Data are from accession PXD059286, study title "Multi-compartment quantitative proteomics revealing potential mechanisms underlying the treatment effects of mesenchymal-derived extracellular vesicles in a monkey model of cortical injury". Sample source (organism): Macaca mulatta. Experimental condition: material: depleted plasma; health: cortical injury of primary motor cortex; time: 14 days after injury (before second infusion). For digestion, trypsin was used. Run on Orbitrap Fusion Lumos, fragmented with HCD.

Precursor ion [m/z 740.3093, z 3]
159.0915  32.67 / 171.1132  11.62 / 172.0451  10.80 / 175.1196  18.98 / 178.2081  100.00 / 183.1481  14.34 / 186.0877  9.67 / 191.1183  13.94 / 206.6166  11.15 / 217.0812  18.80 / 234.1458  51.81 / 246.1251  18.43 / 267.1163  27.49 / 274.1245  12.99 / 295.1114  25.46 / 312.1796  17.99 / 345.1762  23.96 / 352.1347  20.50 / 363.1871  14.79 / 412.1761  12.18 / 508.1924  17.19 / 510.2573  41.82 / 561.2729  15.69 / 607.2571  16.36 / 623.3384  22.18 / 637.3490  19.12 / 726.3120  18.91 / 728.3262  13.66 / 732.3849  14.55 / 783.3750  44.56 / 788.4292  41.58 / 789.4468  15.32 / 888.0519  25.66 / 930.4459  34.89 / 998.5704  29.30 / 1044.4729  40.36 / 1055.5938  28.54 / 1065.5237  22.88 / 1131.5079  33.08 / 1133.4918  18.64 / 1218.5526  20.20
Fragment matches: 234.1458 -> y2 +SK, 363.1871 -> y3 +E, 510.2573 -> y4 +F, 623.3384 -> y5 +L, 312.1796 -> y5^2, 783.3750 -> y6 +C(+57.02), 930.4459 -> y7 +F, 1044.4729 -> y8 +N, 1131.5079 -> y9 +S, 1218.5526 -> y10 +S, 295.1114 -> b2 +M(+15.99)F, 352.1347 -> b3 +G, 726.3120 -> b7, 345.1762 -> y3-H2O, 508.1924 -> b5-H2O, 607.2571 -> b6-H2O, 267.1163 -> a2, 217.0812 -> int TD, 274.1245 -> int C(+57.02)L
Candidates, best first: {"M(+15.99)FGSSVTDC(+57.02)SSNFC(+57.02)LFESK": "very high"}
Elemental formula: C93H139N23O34S3
Precursor error: +2.0 ppm
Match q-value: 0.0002